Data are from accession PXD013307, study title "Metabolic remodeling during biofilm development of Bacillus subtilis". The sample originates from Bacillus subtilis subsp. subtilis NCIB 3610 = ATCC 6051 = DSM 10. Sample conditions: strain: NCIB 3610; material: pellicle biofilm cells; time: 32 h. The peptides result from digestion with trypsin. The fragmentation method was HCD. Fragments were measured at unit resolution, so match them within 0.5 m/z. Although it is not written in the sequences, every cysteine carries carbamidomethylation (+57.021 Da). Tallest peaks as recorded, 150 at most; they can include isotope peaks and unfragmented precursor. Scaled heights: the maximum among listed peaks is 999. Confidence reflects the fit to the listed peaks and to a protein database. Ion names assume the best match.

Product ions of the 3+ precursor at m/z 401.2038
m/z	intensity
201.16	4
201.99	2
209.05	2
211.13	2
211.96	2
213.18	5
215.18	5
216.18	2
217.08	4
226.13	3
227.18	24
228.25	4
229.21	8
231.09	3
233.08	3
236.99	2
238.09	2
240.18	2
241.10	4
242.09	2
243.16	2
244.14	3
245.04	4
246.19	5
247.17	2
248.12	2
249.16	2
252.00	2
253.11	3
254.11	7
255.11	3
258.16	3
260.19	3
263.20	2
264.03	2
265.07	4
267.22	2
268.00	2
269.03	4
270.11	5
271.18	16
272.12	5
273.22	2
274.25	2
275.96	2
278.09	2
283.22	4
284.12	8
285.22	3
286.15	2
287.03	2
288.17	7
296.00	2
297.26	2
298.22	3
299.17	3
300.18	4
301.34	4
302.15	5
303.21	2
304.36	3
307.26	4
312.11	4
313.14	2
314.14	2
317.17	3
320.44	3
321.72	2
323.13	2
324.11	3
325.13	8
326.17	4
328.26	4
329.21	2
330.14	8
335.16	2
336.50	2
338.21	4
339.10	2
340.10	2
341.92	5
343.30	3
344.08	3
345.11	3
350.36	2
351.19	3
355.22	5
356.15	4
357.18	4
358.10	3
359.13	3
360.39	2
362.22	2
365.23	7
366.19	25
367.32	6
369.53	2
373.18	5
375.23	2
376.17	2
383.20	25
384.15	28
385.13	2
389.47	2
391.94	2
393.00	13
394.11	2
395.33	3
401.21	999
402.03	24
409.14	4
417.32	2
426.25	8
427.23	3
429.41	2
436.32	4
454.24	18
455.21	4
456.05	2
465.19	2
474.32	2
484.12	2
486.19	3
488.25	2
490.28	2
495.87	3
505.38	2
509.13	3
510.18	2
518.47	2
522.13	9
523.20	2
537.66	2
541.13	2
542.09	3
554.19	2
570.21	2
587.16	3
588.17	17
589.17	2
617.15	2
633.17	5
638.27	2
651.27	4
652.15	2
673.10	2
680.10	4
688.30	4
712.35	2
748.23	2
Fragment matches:
* 246.19 = y2
* 393.00 = y3
* 522.13 = y4
* 651.27 = y5
* 748.23 = y6
* 254.11 = b2
* 325.13 = b3
* 454.24 = b4
* 394.11 = y3 13C
* 455.21 = b4 13C
* 523.20 = y4 13C
Suggested sequence: RPAEPEEFAR, 99%
Modifications: none
Elemental formula: C52H80N16O17
Calculated monoisotopic mass: 1200.5887 Da
From protein: Formamidopyrimidine-DNA glycosylase (mutM, O34403)
Protein positions: 36-45
Protein's organism: Bacillus subtilis
Measured neutral mass: 1200.590 Da